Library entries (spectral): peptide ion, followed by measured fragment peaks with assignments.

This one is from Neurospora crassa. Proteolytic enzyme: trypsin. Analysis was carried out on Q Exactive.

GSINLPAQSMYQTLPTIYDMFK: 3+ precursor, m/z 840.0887
101.07,0.24 (Q immonium)
102.06,0.12
104.05,0.12 (M immonium)
110.07,0.16
116.07,0.12
120.08,0.68 (F immonium)
129.10,0.60 (y1-18)
130.09,0.19 (y1-17)
133.04,0.11
136.08,1.00 (Y immonium)
141.10,0.12
147.11,0.42 (y1)
155.08,0.10
157.13,0.21
159.09,0.16
169.10,0.10
169.13,0.13
171.11,0.20
173.13,0.11
175.12,0.34
181.10,0.17
183.11,0.09
183.15,0.22
184.07,0.87
185.13,0.44
187.14,0.13
197.13,0.28
199.11,0.19
200.14,0.21
201.12,0.12
211.15,0.19
212.10,0.36
215.14,0.41
217.13,0.14
228.13,0.39
240.13,0.23 (b3-18)
243.13,0.10
245.13,0.09
246.18,0.19
249.16,0.23
254.15,0.09
256.17,0.29
258.14,0.10 (b3)
268.17,0.11
277.16,0.26 (y2-17)
283.14,0.11
284.20,0.22
286.18,0.11
292.13,0.14
294.18,0.40 (y2)
296.20,0.09
297.16,0.40 (internal-PAQ)
311.14,0.11
312.19,0.13 (internal-TLP)
325.19,0.11 (internal-NLP)
327.17,0.11
339.20,0.16
348.19,0.15
354.18,0.20 (b4-18)
355.16,0.11 (b4-17)
357.21,0.10
359.17,0.20
366.18,0.09
372.19,0.17 (b4)
384.19,0.13 (internal-PAQS)
387.27,0.16
388.17,0.09
391.24,0.37
425.22,0.16 (y3)
440.25,0.12 (internal-QTLP)
442.30,0.29
467.26,0.09 (b5-18)
468.25,0.13 (b5-17)
485.28,0.21 (b5)
497.22,0.10
540.25,0.17 (y4)
543.35,0.13
554.30,0.14
590.29,0.23 (internal-PTIYD)
599.35,0.11
638.25,0.12
671.42,0.10
678.29,0.09 (internal-PAQSMY)
703.31,0.26 (y5)
781.41,0.09 (b8)
806.36,0.09
816.40,0.17 (y6)
860.43,0.12
889.39,0.15
914.51,0.17
917.45,0.13 (y7)
932.54,0.09
941.45,0.10
973.52,0.16
974.52,0.18
976.50,0.09
1014.50,0.57 (y8)
1024.54,0.54
1053.03,0.09
1075.04,0.09
Confidence: highly likely

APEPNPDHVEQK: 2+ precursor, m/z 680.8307
101.07,0.12 (Q immonium)
102.06,0.17 (E immonium)
110.07,0.21 (H immonium)
112.05,0.16
115.09,0.04
129.07,0.04
129.10,0.35 (y1-18)
130.09,0.17 (y1-17)
136.06,0.06
136.08,0.03
141.10,0.79 (a2)
147.11,0.22 (y1)
152.06,0.07
154.32,0.03
156.08,0.04
167.08,0.12
169.10,1.00 (b2)
175.12,0.04
184.11,0.19 (internal-PN-28)
195.08,0.04
199.11,0.29 (internal-PE-28)
201.09,0.03
205.76,0.03
212.10,0.54 (internal-PN)
227.10,0.53 (internal-PE)
230.11,0.04
237.14,0.05 (internal-HV)
239.11,0.12
240.10,0.05
240.13,0.04
244.17,0.06
257.16,0.17 (y2-18)
258.15,0.24 (y2-17)
267.11,0.04
270.14,0.04 (a3)
275.17,0.14 (y2)
280.13,0.12 (b3-18)
283.14,0.04
298.14,0.37 (b3)
323.14,0.05
323.21,0.07
324.21,0.19
350.14,0.13 (internal-PDH)
362.14,0.03
380.15,0.03
386.20,0.22 (y3-18)
396.20,0.03
404.21,0.07 (y3)
424.18,0.04 (internal-PNPD)
426.71,0.04 (y7^2)
449.22,0.12 (internal-PDHV)
483.74,0.05 (y8^2)
503.28,0.11 (y4)
508.23,0.03
527.30,0.05
532.27,0.31 (y9^2)
561.24,0.07 (internal-PNPDH)
578.26,0.16 (internal-PDHVE)
587.78,0.13 (y10-18^2)
595.29,0.03
632.32,0.05
640.34,0.32 (y5)
644.28,0.04
657.83,0.03
660.31,0.16 (internal-PNPDHV)
672.28,0.07
706.31,0.06
724.33,0.04
784.43,0.06
789.35,0.15
834.40,0.11 (y7-18)
852.42,0.75 (y7)
858.37,0.05 (b8)
897.49,0.04
917.41,0.07
935.41,0.04
966.46,0.04 (y8)
1046.49,0.04 (y9-17)
1063.52,0.64 (y9)
1064.51,0.22
1174.55,0.07 (y10-18)
1192.56,0.04 (y10)
Confidence: almost certain

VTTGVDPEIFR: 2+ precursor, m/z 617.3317
101.07,0.03
102.06,0.03 (E immonium)
110.07,0.15
112.09,0.03 (R-17 immonium)
115.09,0.04
116.07,0.05
120.08,1.00 (F immonium)
128.11,0.08
129.10,0.22
130.09,0.08
136.08,0.12
141.10,0.03
143.12,0.04
147.11,0.08
155.12,0.03
157.10,0.06
157.13,0.08
158.09,0.08 (y1-17)
159.08,0.05
159.09,0.08
166.06,0.04
169.10,0.04
171.11,0.07
173.13,0.20 (a2)
175.12,0.35 (y1)
183.11,0.08 (b2-18)
183.15,0.03
185.09,0.05
185.13,0.07
185.16,0.03
186.09,0.04
187.11,0.03
191.12,0.49
197.13,0.03
201.12,0.09 (b2)
202.08,0.03
215.14,0.03
218.15,0.03
219.11,0.46
225.16,0.03
226.12,0.03
227.10,0.04
231.11,0.03
238.12,0.05
239.12,0.03
240.13,0.03 (internal-TGV-18)
242.11,0.03
242.15,0.07
244.13,0.03
244.17,0.04
245.13,0.03
245.16,0.05
249.16,0.03
251.15,0.08
256.13,0.05
258.14,0.04 (internal-TGV)
270.18,0.03
271.18,0.03
273.16,0.06
276.14,0.04
287.18,0.04
288.20,0.03
297.15,0.03
304.17,0.05
313.22,0.04
318.18,0.03
322.19,0.03 (y2)
331.19,0.04 (y5^2)
332.14,0.03
341.22,0.04
342.22,0.03
359.24,0.03
369.21,0.04
375.20,0.04
386.24,0.04
389.22,0.04
435.27,0.05 (y3)
439.20,0.03
449.26,0.08
502.33,0.03
526.30,0.08
543.33,0.44
559.27,0.03 (y10-17^2)
640.34,0.03
657.37,0.16
661.37,0.66 (y5)
726.39,0.04
727.38,0.03
744.40,0.60
776.39,0.09 (y6)
843.47,0.11
875.46,0.03 (y7)
882.48,0.05
900.49,0.51
932.48,0.07 (y8)
956.47,0.03
1013.58,0.16
1033.53,0.08 (y9)
1084.60,0.03
1085.61,0.03
Confidence: highly likely

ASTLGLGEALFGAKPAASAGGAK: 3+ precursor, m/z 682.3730
101.07,0.14
102.06,0.03 (E immonium)
104.05,0.04
110.07,0.16
113.07,0.11
120.08,0.35 (F immonium)
125.07,0.08
129.10,0.67 (y1-18)
130.09,0.15 (y1-17)
131.08,0.11 (a2)
136.08,0.24
141.07,0.08 (b2-18)
143.12,0.13 (internal-LG-28)
147.11,0.27 (y1)
157.13,0.07 (internal-AL-28)
159.08,0.13 (b2)
159.09,0.17
169.13,0.15
171.08,0.12
171.11,0.15 (internal-LG)
175.12,0.08
183.11,0.04
185.13,0.07 (internal-AL)
187.07,0.23 (internal-GE)
187.15,0.44 (internal-TL-28)
196.11,0.07
197.13,0.12 (internal-TL-18)
200.14,0.10 (y2-18)
201.09,0.04 (internal-EA)
205.10,0.04 (internal-FG)
215.14,0.10 (internal-TL)
218.15,0.04 (y2)
224.10,0.29
228.13,0.17 (internal-GLG)
233.09,0.04
234.12,0.04
237.12,0.09 (y6-17^2)
240.13,0.03 (internal-PAA)
242.11,0.63 (b3-18)
242.15,0.06
250.12,0.15
254.15,0.08 (internal-TLG-18)
258.11,0.44 (internal-GEA)
260.12,0.08 (b3)
272.16,0.09 (internal-TLG)
275.17,0.04 (y3)
300.16,0.04 (internal-LGE)
309.19,0.07
310.18,0.04
316.17,0.09
318.18,0.03 (internal-LFG)
323.17,0.03
325.18,0.04
326.17,0.04
327.20,0.06
331.24,0.03
332.19,0.15 (y4)
343.20,0.04
355.20,0.04 (b4-18)
357.18,0.04 (internal-GLGE)
357.25,0.04
371.19,0.12 (internal-LGEA)
394.21,0.03
400.22,0.08
403.23,0.11 (y5)
428.21,0.09
439.26,0.04
490.27,0.17 (y6)
513.30,0.04
530.26,0.04
541.30,0.04
561.30,0.12 (y7)
566.81,0.15 (y13^2)
583.28,0.04
623.35,0.04 (y14^2)
632.33,0.04 (y8)
643.35,0.07
658.87,0.08 (b14^2)
711.38,0.07 (b8-18)
717.34,0.07
729.26,0.04
729.39,1.00
731.39,0.09
751.90,0.22 (y17^2)
804.40,0.03
805.41,0.04
808.94,0.07
816.41,0.08
836.96,0.17 (y19^2)
837.95,0.04
839.44,0.04
857.48,0.14 (y10)
858.47,0.11
928.51,0.08 (y11)
934.44,0.07
985.54,0.56 (y12)
1047.53,0.03
1132.61,0.38 (y13)
1245.69,0.07 (y14)
1316.70,0.07
Confidence: almost certain

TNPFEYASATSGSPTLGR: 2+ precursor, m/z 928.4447
110.07,0.12
113.04,0.03
120.08,0.13 (F immonium)
129.07,0.05
129.10,0.13
136.08,0.06 (Y immonium)
147.11,0.04
158.09,0.04 (y1-17)
169.10,0.03
175.12,0.19 (y1)
181.10,0.03
187.14,0.04 (internal-TL-28)
197.13,0.05 (internal-TL-18)
198.09,0.04 (b2-18)
200.14,0.03
214.15,0.05
215.14,0.04 (internal-TL)
216.10,0.49 (b2)
217.13,0.66 (internal-PF-28)
228.13,0.05
229.09,0.04
232.14,0.15 (y2)
242.15,0.11
243.13,0.03
245.13,0.66 (internal-PF)
256.17,0.10
277.12,0.05 (internal-FE)
284.20,0.04
294.18,0.03
296.13,0.04 (b3-17)
296.16,0.04
300.13,0.03
311.14,0.05
312.16,0.06
313.15,0.12 (b3)
313.19,0.10
318.14,0.10
325.12,0.03
327.13,0.03
329.15,0.05 (internal-SGSP)
330.17,0.09
345.22,0.03 (y3)
346.18,0.05
355.23,0.05
356.23,0.06
367.20,0.11
374.17,1.00 (internal-PFE)
384.22,0.12
395.23,0.03
424.20,0.04
431.31,0.04
432.23,0.05
443.20,0.12 (b4-17)
452.19,0.04
454.30,0.26
469.32,0.05
471.19,0.04
480.29,0.11
481.29,0.14
484.29,0.03
488.21,0.03 (internal-NPFE)
493.20,0.03
497.31,0.10
509.24,0.05
528.26,0.03
537.24,0.18 (internal-PFEY)
543.33,0.28 (y5)
554.22,0.05
572.24,0.04 (b5-17)
579.36,0.04
580.35,0.05
589.26,0.05 (b5)
590.26,0.03
596.38,0.06
597.38,0.15
608.27,0.06 (internal-PFEYA)
630.36,0.13 (y6)
643.34,0.04
644.34,0.14
649.83,0.03
687.38,0.27 (y7)
722.34,0.03
736.42,0.03
774.41,0.41 (y8)
875.31,0.04
875.46,0.61 (y9)
910.57,0.14
946.50,0.44 (y10)
947.49,0.10
1015.52,0.05 (y11-18)
1023.48,0.03
1033.53,0.87 (y11)
1038.54,0.04
1086.55,0.06 (y12-18)
1104.35,0.04
1104.56,0.65 (y12)
1249.60,0.05 (y13-18)
1267.62,0.51 (y13)
1396.65,0.16
1544.71,0.04
Confidence: almost certain